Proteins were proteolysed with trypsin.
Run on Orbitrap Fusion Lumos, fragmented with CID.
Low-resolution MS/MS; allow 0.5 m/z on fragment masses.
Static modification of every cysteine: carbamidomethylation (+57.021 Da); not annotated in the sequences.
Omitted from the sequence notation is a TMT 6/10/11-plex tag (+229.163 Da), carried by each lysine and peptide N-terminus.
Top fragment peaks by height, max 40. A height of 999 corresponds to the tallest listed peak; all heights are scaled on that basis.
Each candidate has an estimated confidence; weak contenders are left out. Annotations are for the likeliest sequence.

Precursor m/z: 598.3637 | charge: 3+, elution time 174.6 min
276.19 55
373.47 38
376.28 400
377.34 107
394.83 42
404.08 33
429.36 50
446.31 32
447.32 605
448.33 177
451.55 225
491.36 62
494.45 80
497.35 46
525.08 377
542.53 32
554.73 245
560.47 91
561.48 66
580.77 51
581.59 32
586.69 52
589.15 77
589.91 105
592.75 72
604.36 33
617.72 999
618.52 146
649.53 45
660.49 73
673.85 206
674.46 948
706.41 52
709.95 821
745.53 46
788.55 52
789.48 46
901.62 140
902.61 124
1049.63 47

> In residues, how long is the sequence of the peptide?
12 residues.

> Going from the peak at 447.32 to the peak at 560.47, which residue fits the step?
Peak-to-peak difference 113.15; matches leucine or isoleucine (L/I), residue mass 113.08.

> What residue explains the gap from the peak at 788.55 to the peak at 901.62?
The spacing of 113.07 matches leucine or isoleucine (L/I), whose residue mass is 113.08.

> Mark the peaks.
373.47 is y5 2+ | 376.28 is y1 | 377.34 is y1 13C | 429.36 is y2-H2O | 447.32 is y2 | 451.55 is b6 2+ | 494.45 is y7-H2O 2+ | 525.08 is b7 2+ | 542.53 is y3-H2O | 560.47 is y3 | 604.36 is b3 | 617.72 is b9 2+ | 673.85 is b10 2+ | 745.53 is y5 | 788.55 is b5 | 901.62 is b6

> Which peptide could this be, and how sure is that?
VM(+15.99)QLALFQGIAK
Estimated probability: 0.99
Runners-up: -

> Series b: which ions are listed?
b3, b5, b6, b7, b9 and b10.

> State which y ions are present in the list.
y1, y2, y3 and y5.

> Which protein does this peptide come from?
Peptidylprolyl isomerase domain and WD repeat-containing protein 1 (PPWD1, Q96BP3), residues 400 to 411.